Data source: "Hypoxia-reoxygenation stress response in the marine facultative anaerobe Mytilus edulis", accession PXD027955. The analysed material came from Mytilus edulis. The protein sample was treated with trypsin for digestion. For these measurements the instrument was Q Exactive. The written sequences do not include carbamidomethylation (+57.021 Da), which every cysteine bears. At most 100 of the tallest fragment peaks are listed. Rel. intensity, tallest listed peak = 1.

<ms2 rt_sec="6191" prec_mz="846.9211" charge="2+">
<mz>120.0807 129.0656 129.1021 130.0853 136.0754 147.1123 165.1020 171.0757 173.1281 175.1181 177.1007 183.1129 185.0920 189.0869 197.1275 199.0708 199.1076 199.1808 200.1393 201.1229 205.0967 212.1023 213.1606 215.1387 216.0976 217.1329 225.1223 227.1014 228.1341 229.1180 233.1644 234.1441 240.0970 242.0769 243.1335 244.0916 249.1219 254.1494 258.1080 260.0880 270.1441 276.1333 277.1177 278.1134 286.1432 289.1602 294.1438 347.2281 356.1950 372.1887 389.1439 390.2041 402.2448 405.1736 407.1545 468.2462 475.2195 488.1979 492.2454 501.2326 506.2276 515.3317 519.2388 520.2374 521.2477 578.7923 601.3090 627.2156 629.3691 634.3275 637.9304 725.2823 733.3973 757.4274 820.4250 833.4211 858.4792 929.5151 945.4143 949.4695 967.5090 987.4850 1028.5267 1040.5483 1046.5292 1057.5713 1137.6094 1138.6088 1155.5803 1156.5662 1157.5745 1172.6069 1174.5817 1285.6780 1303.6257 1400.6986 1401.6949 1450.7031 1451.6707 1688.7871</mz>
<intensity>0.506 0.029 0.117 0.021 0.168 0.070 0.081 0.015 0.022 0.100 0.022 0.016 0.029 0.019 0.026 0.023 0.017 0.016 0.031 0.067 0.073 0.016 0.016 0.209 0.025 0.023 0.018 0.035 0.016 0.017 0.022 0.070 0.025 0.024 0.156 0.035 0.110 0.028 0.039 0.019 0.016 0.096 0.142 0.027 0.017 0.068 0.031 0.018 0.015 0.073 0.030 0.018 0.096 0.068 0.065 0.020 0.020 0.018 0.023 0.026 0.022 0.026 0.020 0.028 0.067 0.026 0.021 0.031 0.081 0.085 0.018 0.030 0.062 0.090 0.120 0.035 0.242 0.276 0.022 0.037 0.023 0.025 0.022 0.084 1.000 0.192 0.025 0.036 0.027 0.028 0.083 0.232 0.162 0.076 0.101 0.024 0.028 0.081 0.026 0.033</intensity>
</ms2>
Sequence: EIFEQPESVINTMR
Probability: 90%
Other contenders: none in contention
Monoisotopic mass: 1691.8189 Da | Intensity explained: 51% | Protein's organism: Mytilus edulis | Measured neutral mass: 1691.828 Da
Fragment matches:
- imm(F), 120.0807
- y1, 175.1181
- internal-PE-CO, 199.1076
- internal-IN-CO, 200.1393
- internal-VI, 213.1606
- a2, 215.1387
- internal-NT, 216.0976
- b2-H2O, 225.1223
- internal-PE, 227.1014
- internal-IN, 228.1341
- internal-EQ-H2O, 240.0970
- b2, 243.1335
- internal-FE-CO, 249.1219
- internal-EQ, 258.1080
- internal-FE, 277.1177
- b3-H2O, 372.1887
- b3, 390.2041
- internal-FEQ, 405.1736
- b4-H2O, 501.2326
- b4, 519.2388
- y4, 521.2477
- y10-H2O^2, 578.7923
- y5, 634.3275
- y6, 733.3973
- y7, 820.4250
- y8, 949.4695
- y9-H2O, 1028.5267
- y9, 1046.5292
- y10-H2O, 1156.5662
- y10-NH3, 1157.5745
- y10, 1174.5817
- y11, 1303.6257
- y12, 1450.7031